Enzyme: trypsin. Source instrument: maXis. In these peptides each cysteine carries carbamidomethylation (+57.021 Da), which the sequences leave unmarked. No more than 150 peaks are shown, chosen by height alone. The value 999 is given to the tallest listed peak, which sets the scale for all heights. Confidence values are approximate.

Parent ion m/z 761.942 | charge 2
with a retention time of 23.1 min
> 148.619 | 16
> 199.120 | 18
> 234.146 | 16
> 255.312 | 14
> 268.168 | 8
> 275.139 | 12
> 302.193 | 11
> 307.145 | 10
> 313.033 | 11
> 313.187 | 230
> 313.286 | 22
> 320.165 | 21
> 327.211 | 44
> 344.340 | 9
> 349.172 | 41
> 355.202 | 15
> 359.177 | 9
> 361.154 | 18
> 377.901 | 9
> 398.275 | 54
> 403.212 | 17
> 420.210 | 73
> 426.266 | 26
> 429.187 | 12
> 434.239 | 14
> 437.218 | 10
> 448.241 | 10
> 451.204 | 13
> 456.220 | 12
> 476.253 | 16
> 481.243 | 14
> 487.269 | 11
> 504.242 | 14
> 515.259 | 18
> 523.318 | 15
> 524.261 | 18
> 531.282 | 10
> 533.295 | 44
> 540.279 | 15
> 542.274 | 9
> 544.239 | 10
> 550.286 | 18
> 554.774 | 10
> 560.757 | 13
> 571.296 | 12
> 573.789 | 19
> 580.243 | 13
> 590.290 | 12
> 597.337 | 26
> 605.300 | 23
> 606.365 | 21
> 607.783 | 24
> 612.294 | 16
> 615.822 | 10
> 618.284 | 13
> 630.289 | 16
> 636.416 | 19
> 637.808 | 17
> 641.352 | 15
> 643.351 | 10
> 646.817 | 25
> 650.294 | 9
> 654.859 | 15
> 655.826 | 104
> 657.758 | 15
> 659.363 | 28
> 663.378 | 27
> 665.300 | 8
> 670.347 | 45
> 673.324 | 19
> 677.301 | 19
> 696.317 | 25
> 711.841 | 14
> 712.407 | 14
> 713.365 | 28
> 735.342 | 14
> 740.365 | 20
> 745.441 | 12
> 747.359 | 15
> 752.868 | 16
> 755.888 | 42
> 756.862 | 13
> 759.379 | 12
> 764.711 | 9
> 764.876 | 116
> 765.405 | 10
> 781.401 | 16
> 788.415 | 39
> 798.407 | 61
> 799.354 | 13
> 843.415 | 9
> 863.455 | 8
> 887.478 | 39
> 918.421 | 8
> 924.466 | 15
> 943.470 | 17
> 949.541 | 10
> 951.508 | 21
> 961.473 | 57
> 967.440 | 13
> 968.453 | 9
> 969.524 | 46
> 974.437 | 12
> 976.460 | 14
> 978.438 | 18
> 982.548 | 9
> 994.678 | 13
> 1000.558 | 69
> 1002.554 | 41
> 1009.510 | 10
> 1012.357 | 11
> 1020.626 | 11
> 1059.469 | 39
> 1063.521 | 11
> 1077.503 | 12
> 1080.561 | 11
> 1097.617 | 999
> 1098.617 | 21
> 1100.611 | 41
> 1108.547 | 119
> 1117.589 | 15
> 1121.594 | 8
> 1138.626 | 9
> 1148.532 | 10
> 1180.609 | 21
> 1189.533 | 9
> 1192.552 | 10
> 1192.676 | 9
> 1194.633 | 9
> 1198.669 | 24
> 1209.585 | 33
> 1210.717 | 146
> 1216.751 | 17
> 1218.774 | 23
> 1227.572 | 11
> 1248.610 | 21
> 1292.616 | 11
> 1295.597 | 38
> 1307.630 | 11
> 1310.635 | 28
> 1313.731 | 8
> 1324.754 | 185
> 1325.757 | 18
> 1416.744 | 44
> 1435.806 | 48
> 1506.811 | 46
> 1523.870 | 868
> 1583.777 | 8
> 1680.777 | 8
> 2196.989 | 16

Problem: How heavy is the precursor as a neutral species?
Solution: By the relation M = (m/z − 1.00728) × 2, M is 1521.869 Da.

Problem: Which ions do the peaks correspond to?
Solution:
- y2 +CK, 307.145
- y5 +RPV, 659.363
- y6 +E, 788.415
- y7 +V, 887.478
- y8 +I, 1000.558
- y9 +P, 1097.617
- y10 +L, 1210.717
- y11 +N, 1324.754
- y12++ +V, 712.407
- b3 +VVN, 313.187
- b4 +L, 426.266
- b5 +P, 523.318
- b6 +I, 636.416
- b9 +VER, 1020.626
- b11 +PV, 1216.751
- y8-H2O, 982.548
- y10-H2O, 1192.676
- y10-NH3++, 597.337
- a4, 398.275
- y9 isotope, 1098.617
- y11 isotope, 1325.757

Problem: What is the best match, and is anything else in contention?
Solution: VVNLPIVERPVCK (probable) or VVNLPLVERPVCK (unlikely)
The I/L forms fit the peaks equally well.

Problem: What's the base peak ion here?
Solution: The ion y9 accounts for m/z 1097.617: the last 9 residues (PIVERPVCK), charge 1+.

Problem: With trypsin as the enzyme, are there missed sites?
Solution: None present.

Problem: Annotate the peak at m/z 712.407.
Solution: Ion: y12++. m/z: 712.407. Corresponds to the last 12 residues (VNLPIVERPVCK), charge 2+.